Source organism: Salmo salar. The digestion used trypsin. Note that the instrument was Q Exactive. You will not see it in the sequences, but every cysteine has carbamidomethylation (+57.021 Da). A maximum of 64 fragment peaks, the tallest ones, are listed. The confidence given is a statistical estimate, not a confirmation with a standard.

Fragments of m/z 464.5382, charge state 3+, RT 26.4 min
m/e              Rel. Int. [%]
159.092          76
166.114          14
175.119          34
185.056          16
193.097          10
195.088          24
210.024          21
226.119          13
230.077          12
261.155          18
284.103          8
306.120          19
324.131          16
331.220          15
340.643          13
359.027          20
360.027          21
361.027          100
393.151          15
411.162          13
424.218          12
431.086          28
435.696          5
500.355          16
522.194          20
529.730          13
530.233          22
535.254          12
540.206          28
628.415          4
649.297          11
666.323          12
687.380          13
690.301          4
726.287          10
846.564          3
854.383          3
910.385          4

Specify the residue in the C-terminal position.
K, that is, lysine.

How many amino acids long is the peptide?
Peptide length = 11 residues.

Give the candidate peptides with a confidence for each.
HGESEWNQYNK [0.99]

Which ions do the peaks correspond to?
159.09 [Imm-W], 195.09 [b(2)], 261.16 [y(2)], 306.12 [b(3)-H2O], 324.13 [b(3)], 393.15 [b(4)-H2O], 411.16 [b(4)], 424.22 [y(3)], 522.19 [b(5)-H2O], 535.25 [y(4)-NH3], 540.21 [b(5)], 649.30 [y(5)-NH3], 666.32 [y(5)], 726.29 [b(6)]

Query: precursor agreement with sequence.
That is an error of +1.9 ppm, since the calculated m/z is 464.5373.

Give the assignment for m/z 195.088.
What appears at m/z 195.088 is b(2), namely the first 2 residues (HG), charge 1+.